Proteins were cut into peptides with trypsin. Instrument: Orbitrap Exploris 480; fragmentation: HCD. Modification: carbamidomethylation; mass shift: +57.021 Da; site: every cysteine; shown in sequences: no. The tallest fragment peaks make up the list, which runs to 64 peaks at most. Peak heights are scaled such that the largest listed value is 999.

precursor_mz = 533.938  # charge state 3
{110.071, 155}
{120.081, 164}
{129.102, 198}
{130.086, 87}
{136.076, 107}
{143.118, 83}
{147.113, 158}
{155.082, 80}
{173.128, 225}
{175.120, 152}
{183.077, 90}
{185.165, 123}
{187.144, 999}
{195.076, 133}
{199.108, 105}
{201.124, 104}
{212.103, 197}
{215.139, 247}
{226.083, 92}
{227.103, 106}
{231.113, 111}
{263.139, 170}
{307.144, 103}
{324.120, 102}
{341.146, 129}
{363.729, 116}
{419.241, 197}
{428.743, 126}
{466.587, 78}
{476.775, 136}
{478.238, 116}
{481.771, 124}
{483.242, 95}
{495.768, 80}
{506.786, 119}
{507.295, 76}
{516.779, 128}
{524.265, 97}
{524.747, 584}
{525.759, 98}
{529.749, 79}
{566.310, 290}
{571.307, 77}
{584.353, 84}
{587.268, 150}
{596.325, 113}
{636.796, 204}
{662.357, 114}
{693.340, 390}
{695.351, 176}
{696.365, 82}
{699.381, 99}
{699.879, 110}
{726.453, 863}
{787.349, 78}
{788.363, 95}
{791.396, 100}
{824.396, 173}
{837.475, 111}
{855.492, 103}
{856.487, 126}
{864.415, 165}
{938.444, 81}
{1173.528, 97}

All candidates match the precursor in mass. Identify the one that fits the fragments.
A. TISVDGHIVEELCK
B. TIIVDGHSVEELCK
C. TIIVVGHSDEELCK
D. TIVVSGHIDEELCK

Option B. Series b and y, matched ions: 4 for A, 9 for B, 7 for C and 4 for D.

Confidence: 90%
Fragment annotation:
110.071	imm H
129.102	y_1-H2O
130.086	y_1-NH3
147.113	y_1
187.144	a_2
215.139	b_2
307.144	y_2
529.749	y_9^2
587.268	y_10^2
636.796	y_11^2
693.340	y_12^2
864.415	y_7
1173.528	y_10